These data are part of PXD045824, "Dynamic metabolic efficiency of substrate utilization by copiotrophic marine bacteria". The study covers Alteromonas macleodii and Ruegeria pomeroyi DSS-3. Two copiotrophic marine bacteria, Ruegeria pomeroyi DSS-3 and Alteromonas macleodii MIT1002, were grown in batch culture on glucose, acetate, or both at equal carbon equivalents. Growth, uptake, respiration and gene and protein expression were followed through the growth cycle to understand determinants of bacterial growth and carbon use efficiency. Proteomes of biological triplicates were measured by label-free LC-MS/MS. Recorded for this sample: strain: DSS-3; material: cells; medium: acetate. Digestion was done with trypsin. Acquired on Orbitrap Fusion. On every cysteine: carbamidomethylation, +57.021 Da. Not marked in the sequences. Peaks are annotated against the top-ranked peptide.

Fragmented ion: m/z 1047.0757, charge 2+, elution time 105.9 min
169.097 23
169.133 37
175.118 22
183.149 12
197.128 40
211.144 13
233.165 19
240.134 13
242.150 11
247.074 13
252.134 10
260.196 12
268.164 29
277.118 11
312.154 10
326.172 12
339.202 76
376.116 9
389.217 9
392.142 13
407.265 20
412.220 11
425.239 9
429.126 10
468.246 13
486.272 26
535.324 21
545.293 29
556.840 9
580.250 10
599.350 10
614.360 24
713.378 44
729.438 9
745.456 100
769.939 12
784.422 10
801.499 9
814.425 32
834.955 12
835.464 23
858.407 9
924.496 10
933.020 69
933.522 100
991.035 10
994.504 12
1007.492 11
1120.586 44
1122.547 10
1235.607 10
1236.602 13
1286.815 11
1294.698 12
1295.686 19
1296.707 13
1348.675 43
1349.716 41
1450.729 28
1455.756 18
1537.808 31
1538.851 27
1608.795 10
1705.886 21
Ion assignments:
ion	m/z
y2	260.196
y3	407.265
y4	535.324
y6	745.456
y14^2+	834.955
y16^2+	933.020
b3	326.172
b4	425.239
b11	1235.607
internal DPV	312.154
internal PIQ	339.202
internal IQF	389.217
internal PIQF	486.272
internal PVMHD	580.250
internal PIQFL	599.350
y14^2+ M+1	835.464
y16^2+ M+1	933.522
b11 M+1	1236.602
Interpretation: IDPVMHDGKEIIPIQFLK (secure, 99%)
PTMs: none; Calculated mass: 2092.1391 Da; Error: -1.1 ppm; Explained intensity: 39%; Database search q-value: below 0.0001; Protein: Saccharopine dehydrogenase (SPO0601, Q5LVU4); Location: 272-289; Species: Ruegeria pomeroyi; Precursor neutral mass: 2092.137 Da; Residues the ladder does not order: I1-D2, M5-I11, P13-I14, L17-K18